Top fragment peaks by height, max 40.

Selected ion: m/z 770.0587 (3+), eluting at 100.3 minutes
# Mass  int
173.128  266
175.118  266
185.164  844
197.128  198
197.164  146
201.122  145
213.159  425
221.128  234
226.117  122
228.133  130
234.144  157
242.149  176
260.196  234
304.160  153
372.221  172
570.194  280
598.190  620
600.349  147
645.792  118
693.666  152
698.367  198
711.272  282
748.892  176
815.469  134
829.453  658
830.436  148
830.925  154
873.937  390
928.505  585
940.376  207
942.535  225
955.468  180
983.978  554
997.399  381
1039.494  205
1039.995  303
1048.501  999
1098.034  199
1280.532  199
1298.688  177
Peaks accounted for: 173.128 = internal LS-CO; 175.118 = y(1); 185.164 = a(2); 201.122 = internal LS; 213.159 = b(2); 304.160 = y(2); 698.367 = y(12) 2+; 748.892 = y(13) 2+; 815.469 = y(6); 873.937 = y(15) 2+; 955.468 = y(16) 2+; 983.978 = y(17) 2+; 1039.494 = y(18)-H2O 2+; 1039.995 = y(18)-NH3 2+; 1048.501 = y(18) 2+; 1098.034 = y(19) 2+
Putative peptide: IVEGYSYTHLSAGDLLREER (prob. 0.99)
Mods: none | Theoretical neutral mass: 2307.1495 Da | Mass error: +2.1 ppm | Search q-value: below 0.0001 | Organism: Sparus aurata | Stretches of unproven order: S6-Y7, H9-D14, L15-E18

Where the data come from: The biological material was derived from Sparus aurata. Proteolysis was carried out with trypsin. Instrument for these spectra: Q Exactive.